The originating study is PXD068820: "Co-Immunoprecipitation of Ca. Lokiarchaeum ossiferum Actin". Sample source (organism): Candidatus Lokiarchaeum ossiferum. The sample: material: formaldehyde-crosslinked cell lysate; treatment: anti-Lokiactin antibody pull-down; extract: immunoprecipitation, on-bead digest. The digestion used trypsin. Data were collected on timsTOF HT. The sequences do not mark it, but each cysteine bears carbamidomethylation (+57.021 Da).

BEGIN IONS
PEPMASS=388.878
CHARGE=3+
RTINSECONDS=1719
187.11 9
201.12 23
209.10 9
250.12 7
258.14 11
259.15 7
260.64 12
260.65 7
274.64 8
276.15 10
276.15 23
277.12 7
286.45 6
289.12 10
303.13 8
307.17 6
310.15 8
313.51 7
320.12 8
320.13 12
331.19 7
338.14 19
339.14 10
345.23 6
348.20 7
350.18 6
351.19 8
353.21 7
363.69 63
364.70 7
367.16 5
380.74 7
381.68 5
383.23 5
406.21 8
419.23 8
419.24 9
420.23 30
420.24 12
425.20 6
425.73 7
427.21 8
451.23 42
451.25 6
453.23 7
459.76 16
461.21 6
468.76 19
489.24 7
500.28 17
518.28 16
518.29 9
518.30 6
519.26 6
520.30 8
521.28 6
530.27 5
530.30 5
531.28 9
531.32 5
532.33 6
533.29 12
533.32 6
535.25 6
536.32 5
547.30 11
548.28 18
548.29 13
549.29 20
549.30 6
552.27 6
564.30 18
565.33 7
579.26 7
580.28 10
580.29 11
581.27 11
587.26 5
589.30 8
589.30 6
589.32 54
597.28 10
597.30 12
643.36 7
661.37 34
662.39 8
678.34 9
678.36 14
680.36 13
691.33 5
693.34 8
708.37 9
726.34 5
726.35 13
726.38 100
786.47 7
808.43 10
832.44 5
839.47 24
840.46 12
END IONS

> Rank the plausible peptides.
EVPIHAELEK, probability 0.99

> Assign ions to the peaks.
| m/z | ion |
|---|---|
| 276.15 | y2 |
| 338.14 | internal HAE |
| 363.69 | y6 2+ |
| 419.24 | internal PIHA |
| 420.23 | y7 2+ |
| 451.23 | internal IHAE |
| 459.76 | y8-H2O 2+ |
| 468.76 | y8 2+ |
| 500.28 | y4-H2O |
| 518.29 | y4 |
| 518.30 | y9 2+ |
| 548.28 | internal PIHAE |
| 589.32 | y5 |
| 661.37 | internal PIHAEL |
| 708.37 | y6-H2O |
| 726.38 | y6 |
| 839.47 | y7 |